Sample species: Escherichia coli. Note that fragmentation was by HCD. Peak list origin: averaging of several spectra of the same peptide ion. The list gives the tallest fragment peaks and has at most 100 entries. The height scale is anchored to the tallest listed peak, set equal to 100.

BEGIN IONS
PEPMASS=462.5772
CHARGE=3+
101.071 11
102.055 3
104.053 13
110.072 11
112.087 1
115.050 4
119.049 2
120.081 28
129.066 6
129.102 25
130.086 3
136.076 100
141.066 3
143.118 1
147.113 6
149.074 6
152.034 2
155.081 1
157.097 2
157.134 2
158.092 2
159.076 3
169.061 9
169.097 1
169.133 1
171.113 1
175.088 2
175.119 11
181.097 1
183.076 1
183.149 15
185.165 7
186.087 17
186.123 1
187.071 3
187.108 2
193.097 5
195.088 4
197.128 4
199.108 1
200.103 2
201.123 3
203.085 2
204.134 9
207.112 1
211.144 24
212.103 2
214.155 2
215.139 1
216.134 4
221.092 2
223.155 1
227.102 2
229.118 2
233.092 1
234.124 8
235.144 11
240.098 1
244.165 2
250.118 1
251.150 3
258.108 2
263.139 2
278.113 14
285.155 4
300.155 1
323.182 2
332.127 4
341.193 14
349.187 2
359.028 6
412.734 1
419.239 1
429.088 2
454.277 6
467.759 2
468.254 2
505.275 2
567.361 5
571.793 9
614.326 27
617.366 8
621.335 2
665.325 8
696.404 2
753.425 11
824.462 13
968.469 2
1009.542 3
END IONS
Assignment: GGYVGQAGEILHGK
Certainty: near certain, 99%
Mods: none
Molecular formula: C61H96N18O19
Calculated mass: 1384.7099 Da
Intensity explained: 46%
Protein: Bifunctional protein TrpGD (trpGD, P00904)
Organism: Escherichia coli
Stretches of unproven order: G5-Q6
Assignments:
147.113 → y1 +K
204.134 → y2 +G
341.193 → y3 +H
454.277 → y4 +L
567.361 → y5 +I
696.404 → y6 +E
753.425 → y7 +G
824.462 → y8 +A
412.734 → y8^2
1009.542 → y10 +GQ
505.275 → y10^2
115.050 → b2 +GG
278.113 → b3 +Y
129.102 → y1-H2O
130.086 → y1-NH3
186.123 → y2-H2O
187.108 → y2-NH3
323.182 → y3-H2O
467.759 → y9-H2O^2
468.254 → y9-NH3^2
250.118 → a3
240.098 → internal-AGE-H2O
258.108 → internal-AGE
285.155 → internal-VGQ
300.155 → internal-GEI
101.071 → imm. Q
102.055 → imm. E
110.072 → imm. H
136.076 → imm. Y